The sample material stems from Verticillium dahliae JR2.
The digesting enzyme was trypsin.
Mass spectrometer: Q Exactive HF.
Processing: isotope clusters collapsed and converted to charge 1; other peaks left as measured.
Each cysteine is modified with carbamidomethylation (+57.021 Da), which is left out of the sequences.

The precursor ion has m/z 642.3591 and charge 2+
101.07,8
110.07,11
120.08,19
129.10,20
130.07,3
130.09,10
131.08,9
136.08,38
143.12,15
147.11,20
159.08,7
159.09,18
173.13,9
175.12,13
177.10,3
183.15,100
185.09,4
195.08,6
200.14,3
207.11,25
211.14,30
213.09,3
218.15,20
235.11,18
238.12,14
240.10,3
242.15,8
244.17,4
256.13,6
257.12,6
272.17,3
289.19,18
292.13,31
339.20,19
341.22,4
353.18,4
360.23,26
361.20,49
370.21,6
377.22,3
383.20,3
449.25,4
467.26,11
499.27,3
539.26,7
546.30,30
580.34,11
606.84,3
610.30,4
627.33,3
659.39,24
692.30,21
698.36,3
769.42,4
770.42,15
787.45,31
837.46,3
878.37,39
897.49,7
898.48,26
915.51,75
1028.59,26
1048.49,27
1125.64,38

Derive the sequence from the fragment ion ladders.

For the precursor at m/z 642.3591 in charge state 2+, the neutral mass is 1282.704 Da.

y series (read from the C-terminus; start 19.018, water plus a proton):
y1 147.11: +128.09 = K
y2 218.15: +71.04 = A
y3 289.19: +71.04 = A
y4 360.23: +71.04 = A
y5 546.30: +186.07 = W
y6 659.39: +113.09 = L/I
y7 787.45: +128.06 = Q
y8 915.51: +128.06 = Q
y9 1028.59: +113.08 = L/I
y10 1125.64: +97.05 = P
Intact peptide (MH+) less the final y ion: 158.07 = maybe A + S, or G + T; order not shown

b fragments, read from the N-terminus, starting with one proton (1.007):
b2 159.08: +158.07 = maybe A + S, or G + T; order not shown
b3 256.13: +97.05 = P

What the steps support is (158.07 Da)PLQQLWAAAK; they leave the rest open. Each L may be isoleucine.

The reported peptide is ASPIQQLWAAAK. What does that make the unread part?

AS accounts for the 158.07 gap (calc. 158.069).
Peptide mass: 1282.703 Da (calculated).

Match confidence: 0.99
Annotated peaks:
101.07	imm(Q)
129.10	y1-H2O
130.09	y1-NH3
131.08	a2
147.11	y1
159.08	b2
159.09	imm(W)
183.15	int PI-CO
185.09	int SP
200.14	y2-H2O
211.14	int PI
218.15	y2
238.12	b3-H2O
242.15	int IQ
256.13	b3
257.12	int QQ
289.19	y3
339.20	int PIQ
360.23	y4
370.21	int IQQ
467.26	int PIQQ
499.27	int QLWA
546.30	y5
580.34	int PIQQL
606.84	y11^2
659.39	y6
770.42	y7-NH3
787.45	y7
898.48	y8-NH3
915.51	y8
1028.59	y9
1125.64	y10